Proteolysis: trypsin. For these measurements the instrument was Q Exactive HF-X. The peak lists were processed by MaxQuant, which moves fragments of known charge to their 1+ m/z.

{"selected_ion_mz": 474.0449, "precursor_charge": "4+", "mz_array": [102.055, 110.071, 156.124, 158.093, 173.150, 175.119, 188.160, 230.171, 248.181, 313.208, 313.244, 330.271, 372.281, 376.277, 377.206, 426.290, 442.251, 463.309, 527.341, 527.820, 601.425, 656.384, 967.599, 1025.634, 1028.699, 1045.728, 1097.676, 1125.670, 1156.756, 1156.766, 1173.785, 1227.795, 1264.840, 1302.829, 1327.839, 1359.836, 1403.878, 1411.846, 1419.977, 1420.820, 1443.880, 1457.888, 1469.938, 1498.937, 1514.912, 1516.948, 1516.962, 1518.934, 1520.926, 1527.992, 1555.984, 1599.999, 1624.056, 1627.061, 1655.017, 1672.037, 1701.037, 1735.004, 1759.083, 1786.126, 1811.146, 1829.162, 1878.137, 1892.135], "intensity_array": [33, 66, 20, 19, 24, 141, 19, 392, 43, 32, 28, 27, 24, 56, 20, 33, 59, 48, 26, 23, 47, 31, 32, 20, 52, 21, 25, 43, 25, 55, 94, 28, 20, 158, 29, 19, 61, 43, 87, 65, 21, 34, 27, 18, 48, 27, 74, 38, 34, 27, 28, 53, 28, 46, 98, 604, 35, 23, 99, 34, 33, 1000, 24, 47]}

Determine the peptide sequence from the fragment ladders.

Precursor: m/z 474.0449; charge: 4+; neutral mass: 1892.150 Da.

y series, read from the C-terminus, starting from water plus a proton (19.018):
y1 175.119: +156.101 = R
y 1045.728: +870.609 = a gap, left open
y 1173.785: +128.057 = Q
y 1302.829: +129.044 = E
y 1403.878: +101.049 = T
y 1516.962: +113.084 = L/I
The last y ion falls 376.20 short of MH+, which corresponds to M(+15.99) with the terminal +229.16

So far the sequence reads (tmt)-M(ox)LTEQ[870.609 Da]R, with masses in place of the unread parts. Mass does not tell L from I, so L stands for either.

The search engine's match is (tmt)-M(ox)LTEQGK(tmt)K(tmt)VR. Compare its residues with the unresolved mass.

GK(tmt)K(tmt)V accounts for the 870.609 gap (calc. 870.606).
Peptide mass: 1892.149 Da (calculated).

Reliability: near certain
Fragment ions: 230.171: cleaved tag, 1302.829: y7, 175.119: y1, 1173.785: y6, 1516.962: y9, 1403.878: y8, 1028.699: y5-17, 1701.037: b9-18, 102.055: immonium E, 426.290: b2-64, 656.384: b4-64, 1555.984: b8-64, 527.341: b3-64, 1156.756: y6-17, 1045.728: y5, 377.206: b1, 158.093: y1-17, 1498.937: y9-18